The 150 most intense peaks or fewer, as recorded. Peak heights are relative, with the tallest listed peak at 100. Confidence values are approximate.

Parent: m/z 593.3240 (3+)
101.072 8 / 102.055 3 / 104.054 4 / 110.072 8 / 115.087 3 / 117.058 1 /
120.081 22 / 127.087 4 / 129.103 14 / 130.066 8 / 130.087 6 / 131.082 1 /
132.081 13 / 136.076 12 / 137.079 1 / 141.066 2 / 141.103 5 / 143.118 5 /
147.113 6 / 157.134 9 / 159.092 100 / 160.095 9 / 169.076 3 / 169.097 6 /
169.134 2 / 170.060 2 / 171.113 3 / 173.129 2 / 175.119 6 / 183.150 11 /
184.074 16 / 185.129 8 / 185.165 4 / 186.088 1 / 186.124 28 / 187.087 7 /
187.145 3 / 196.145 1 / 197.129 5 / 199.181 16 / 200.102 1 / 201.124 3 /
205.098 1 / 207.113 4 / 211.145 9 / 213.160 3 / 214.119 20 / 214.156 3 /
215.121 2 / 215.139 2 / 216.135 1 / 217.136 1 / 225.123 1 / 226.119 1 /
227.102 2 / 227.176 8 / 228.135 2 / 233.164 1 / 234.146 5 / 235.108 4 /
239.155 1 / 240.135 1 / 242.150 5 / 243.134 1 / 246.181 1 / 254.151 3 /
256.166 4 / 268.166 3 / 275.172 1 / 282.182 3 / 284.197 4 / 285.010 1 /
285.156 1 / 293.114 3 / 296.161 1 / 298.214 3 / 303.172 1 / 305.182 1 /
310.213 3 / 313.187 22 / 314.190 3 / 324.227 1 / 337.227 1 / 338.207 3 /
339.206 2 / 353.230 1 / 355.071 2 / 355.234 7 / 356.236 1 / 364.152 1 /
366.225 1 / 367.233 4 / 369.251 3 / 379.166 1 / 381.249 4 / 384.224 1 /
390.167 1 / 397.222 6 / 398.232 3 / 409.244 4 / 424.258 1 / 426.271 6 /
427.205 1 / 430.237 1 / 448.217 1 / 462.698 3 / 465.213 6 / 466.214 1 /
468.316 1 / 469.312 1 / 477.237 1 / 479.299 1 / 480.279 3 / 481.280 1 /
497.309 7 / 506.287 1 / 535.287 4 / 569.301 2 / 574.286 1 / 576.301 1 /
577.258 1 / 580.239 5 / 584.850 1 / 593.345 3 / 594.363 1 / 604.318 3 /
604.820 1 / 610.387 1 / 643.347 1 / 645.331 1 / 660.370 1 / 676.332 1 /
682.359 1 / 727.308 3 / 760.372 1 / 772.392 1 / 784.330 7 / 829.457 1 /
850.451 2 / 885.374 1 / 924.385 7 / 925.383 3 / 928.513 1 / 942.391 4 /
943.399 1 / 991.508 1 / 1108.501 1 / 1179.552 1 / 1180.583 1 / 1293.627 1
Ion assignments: 147.113: y1 +K, 234.146: y2 +S, 305.182: y3 +A, 465.213: y4 +C[+57.0215], 580.239: y5 +D, 727.308: y6 +F, 784.330: y7 +G, 885.374: y8 +T, 942.391: y9 +G, 227.176: b2 +LL, 355.234: b3 +Q, 468.316: b4 +L, 129.103: y1-18, 130.087: y1-17, 216.135: y2-18, 924.385: y9-18, 462.698: y9-18^2+, 1108.501: y11-18, 1179.552: y12-18, 337.227: b3-18, 338.207: b3-17, 199.181: a2, 101.072: imm. Q, 120.081: imm. F, 356.236: b3 isotope, 466.214: y4 isotope, 925.383: y9-18 isotope, 943.399: y9 isotope
Proposed sequence: LLQLLAALGTGFDC[+57.0215]ASK - firm
Modified residues: carbamidomethylation on C14; Explained intensity: 22%; Precursor neutral mass: 1776.950 Da; Residues the ladder does not order: L5-L8

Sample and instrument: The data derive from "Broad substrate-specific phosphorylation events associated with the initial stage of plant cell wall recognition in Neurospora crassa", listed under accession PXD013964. Sample source (organism): Neurospora crassa. Sample conditions: strain: FGSC 2489; genotype: wild type; medium: Vogel's salts, pre-grown on 2% sucrose; treatment: D-galacturonic acid + L-rhamnose; dose: 1 mM each; time: 2 minute. Proteolytic enzyme: trypsin. Data were collected on Q Exactive.